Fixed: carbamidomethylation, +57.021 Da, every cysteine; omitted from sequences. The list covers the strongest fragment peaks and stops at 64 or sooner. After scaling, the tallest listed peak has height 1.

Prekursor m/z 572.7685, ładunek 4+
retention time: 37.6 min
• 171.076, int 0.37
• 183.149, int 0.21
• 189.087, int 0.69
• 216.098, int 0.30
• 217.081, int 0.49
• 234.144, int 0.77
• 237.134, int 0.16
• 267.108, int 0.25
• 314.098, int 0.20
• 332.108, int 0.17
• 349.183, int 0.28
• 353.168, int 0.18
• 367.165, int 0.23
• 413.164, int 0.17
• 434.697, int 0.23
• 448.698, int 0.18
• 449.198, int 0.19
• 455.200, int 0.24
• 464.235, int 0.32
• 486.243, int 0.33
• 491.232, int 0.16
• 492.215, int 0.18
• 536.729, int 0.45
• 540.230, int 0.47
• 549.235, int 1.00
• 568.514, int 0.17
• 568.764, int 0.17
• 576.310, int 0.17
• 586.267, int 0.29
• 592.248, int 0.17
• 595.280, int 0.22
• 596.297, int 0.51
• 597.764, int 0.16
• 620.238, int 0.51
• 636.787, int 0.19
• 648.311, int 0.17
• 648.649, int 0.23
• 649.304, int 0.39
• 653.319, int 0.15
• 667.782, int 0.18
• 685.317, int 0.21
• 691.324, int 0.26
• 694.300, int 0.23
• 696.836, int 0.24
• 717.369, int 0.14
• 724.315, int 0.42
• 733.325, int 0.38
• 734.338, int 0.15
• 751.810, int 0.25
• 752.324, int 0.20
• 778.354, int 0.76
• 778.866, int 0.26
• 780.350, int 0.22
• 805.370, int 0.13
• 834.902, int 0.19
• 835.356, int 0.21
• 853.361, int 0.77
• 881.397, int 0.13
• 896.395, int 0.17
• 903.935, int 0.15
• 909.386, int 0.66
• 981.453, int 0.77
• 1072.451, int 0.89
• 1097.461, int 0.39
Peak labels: 234.14 [y2], 464.24 [y4], 595.28 [y5], 724.32 [y6], 853.36 [y7], 981.45 [y8], 491.23 [y8++], 596.30 [y10++], 653.32 [y11++], 696.84 [y12++], 778.35 [y13++], 834.90 [y14++], 648.31 [y16+++], 691.32 [y17+++], 734.34 [y18+++], 217.08 [b2], 620.24 [b5], 733.33 [b6], 367.17 [b6++], 896.40 [b7], 448.70 [b7++], 492.22 [b8++], 1097.46 [b9], 549.24 [b9++], 597.76 [b10++], 835.36 [y7-H2O], 540.23 [b9-H2O++], 189.09 [a2], 592.25 [a5], 568.51 [prec-NH3++++], 267.11 [EH internal], 449.20 [b7++ isotope], 568.76 [prec-NH3++++ isotope], 648.65 [y16+++ isotope]
Shortlist:
1. SEEHHLYSNPIKEEMTESK (confident)
Mods: none
Monoisotopic mass: 2287.0427 Da
Mass error: +1.0 ppm
Protein: U2 snRNP-associated SURP motif-containing protein (U2SURP, O15042)
Protein's organism: Homo sapiens
Stretches of unproven order: T16-E17, S18-K19
Probably mixed in: SGADDTVYMEYHSSR [z=3] - 216.10 [b3], 349.18 [y3], 486.24 [y4], 649.30 [y5], 909.39 [y7], 1072.45 [y8]

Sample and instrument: This sample is of Homo sapiens origin. Conditions of this sample: strain: K562; treatment: none (nuclear proteome); extract: nuclear extract, FASP digest; method: label-free, SAX fractionation; fraction: SAX pH 5. The protease here was trypsin. Precursors were fragmented using HCD.